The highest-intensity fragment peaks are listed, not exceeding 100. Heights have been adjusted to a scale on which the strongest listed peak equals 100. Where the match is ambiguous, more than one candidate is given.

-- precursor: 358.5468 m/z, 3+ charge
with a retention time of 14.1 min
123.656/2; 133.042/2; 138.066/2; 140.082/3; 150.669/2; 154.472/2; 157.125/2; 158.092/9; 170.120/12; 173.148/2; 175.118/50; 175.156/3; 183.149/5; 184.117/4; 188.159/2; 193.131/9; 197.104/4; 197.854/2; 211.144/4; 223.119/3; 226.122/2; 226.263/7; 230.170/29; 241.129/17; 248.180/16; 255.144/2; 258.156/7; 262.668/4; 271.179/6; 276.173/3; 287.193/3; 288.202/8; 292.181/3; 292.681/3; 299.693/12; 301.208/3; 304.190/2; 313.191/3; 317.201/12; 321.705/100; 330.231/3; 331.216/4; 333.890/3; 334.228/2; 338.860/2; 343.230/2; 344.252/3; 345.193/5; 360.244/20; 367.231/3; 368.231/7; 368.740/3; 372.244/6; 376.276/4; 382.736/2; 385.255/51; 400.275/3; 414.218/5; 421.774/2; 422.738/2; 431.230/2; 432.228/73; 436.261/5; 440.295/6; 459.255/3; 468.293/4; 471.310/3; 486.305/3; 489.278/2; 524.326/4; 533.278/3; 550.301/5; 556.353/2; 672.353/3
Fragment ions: 175.12 y1 +R, 288.20 y2 +L, 385.26 y3 +P, 193.13 y3++, 271.18 y4++ +R, 321.71 y5++ +T, 317.20 b1 +[TMT6plex]-S, 432.23 b2 +D, 533.28 b3 +T, 345.19 b4++ +R, 158.09 y1-NH3, 368.23 y3-NH3, 524.33 y4-NH3, 262.67 y4-NH3++, 313.19 y5-NH3++, 414.22 b2-H2O, 672.35 b4-NH3, 183.15 internal-PL-CO, 211.14 internal-PL, 258.16 internal-TR, 468.29 internal-TRPL, 230.17 whole tag
Top candidate: [TMT6plex]-SDTRPLR
Estimated confidence: 0.99
Calculated monoisotopic mass: 1072.6192 Da
From protein: Mitochondrial fission regulator 1-like (MTFR1L, Q9H019)
Species: Homo sapiens
Order taken from the database: none

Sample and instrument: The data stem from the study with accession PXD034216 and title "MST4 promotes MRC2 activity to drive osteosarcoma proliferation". Sample: Homo sapiens. Cell pellets lysed in SDT buffer, FASP trypsin digestion, TMT 6-plex labelling, high-pH reverse-phase fractionation, nanoLC C18 separation, Orbitrap data-dependent top10 HCD acquisition in positive mode. Digestion: trypsin. Precursors were fragmented using HCD; instrument: Orbitrap Fusion.